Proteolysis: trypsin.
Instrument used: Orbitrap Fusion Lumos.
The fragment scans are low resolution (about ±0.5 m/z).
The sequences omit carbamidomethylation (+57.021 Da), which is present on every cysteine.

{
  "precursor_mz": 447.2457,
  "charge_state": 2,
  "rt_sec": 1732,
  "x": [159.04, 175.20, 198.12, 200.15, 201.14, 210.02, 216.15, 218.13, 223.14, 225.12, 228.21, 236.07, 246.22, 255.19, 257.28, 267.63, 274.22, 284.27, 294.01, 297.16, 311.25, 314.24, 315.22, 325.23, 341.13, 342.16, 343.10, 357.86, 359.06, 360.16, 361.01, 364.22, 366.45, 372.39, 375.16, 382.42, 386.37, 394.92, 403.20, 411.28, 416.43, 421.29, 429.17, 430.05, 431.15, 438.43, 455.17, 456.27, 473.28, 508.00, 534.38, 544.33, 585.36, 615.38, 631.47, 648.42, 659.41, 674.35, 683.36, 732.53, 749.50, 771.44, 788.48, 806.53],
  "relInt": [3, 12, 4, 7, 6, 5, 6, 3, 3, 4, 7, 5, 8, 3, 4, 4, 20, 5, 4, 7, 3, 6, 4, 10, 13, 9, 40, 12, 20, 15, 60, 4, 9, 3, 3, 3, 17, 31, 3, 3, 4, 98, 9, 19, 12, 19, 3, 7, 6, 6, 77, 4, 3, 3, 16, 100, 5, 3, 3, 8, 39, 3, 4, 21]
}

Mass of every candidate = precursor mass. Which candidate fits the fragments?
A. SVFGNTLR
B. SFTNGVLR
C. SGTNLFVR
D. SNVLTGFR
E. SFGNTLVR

SGTNLFVR, choice C. Matched b and y ions by option: 2 for A, 4 for B, 12 for C, 3 for D and 4 for E.

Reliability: 0.99
Fragment assignments:
y1 175.20
a3 218.13
b3-H2O 228.21
b3 246.22
y2-NH3 257.28
y2 274.22
y6-H2O++ 366.45
y7-H2O++ 394.92
y3 421.29
prec-H2O++ 438.43
b5-H2O 455.17
b5-NH3 456.27
b5 473.28
y4 534.38
y5-NH3 631.47
y5 648.42
y6-NH3 732.53
y6 749.50
y7-H2O 788.48
y7 806.53